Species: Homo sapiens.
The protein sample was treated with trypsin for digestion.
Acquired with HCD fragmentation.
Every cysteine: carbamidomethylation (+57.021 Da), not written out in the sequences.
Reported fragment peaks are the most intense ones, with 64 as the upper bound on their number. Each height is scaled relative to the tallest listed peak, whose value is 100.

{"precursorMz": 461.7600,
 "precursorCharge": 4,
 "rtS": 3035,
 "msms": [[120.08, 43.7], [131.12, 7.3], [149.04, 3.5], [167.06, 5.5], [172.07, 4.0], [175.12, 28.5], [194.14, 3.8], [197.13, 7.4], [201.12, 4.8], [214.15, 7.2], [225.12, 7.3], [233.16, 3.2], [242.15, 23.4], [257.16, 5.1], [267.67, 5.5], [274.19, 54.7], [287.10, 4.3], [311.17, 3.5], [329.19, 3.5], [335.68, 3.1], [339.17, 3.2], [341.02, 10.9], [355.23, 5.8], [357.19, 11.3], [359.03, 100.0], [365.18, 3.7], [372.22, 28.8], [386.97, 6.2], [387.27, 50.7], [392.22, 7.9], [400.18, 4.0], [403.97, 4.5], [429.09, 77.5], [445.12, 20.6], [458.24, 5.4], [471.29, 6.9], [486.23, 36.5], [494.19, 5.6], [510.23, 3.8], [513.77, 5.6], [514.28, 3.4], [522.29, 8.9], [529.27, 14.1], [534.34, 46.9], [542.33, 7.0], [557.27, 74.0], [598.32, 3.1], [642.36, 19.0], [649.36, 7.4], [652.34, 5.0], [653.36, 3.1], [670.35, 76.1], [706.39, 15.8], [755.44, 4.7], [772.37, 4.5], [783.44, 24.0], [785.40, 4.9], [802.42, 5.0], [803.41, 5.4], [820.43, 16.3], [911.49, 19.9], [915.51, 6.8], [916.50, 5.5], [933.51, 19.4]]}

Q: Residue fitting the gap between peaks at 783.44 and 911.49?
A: The residue matching the gap of 128.05 is glutamine (Q), residue mass 128.06.

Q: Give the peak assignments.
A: 175.12 = y1 +R, 274.19 = y2 +V, 387.27 = y3 +L, 194.14 = y3^2, 534.34 = y4 +F, 267.67 = y4^2, 649.36 = y5 +D, 706.39 = y6 +G, 820.43 = y7 +N, 933.51 = y8 +L, 357.19 = b3 +REA, 486.23 = b4 +E, 557.27 = b5 +A, 670.35 = b6 +L, 335.68 = b6^2, 783.44 = b7 +L, 392.22 = b7^2, 911.49 = b8 +Q, 598.32 = b11^2 +LNG, 257.16 = y2-NH3, 802.42 = y7-H2O, 803.41 = y7-NH3, 915.51 = y8-H2O, 522.29 = y9-H2O^2, 652.34 = b6-H2O, 329.19 = a3, 458.24 = a4, 529.27 = a5, 642.36 = a6, 755.44 = a7, 172.07 = internal NG, 214.15 = internal LQ-CO, 242.15 = internal LQ, 287.10 = internal NGD, 355.23 = internal LLQ, 400.18 = internal LNGD, 120.08 = Imm-F

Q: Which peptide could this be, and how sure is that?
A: REAEALLQLNGDFLVR
Match confidence: high
Other possibilities: none

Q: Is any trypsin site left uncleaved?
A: 1 found, after R1.

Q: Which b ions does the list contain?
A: b3, b4, b5, b6, b7, b8 and b11.

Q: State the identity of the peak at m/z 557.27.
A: Identity of m/z 557.27: b5 - the first 5 residues (REAEA), charge 1+.

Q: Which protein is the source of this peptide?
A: SHC-transforming protein 1 (SHC1, P29353), residues 496 to 511.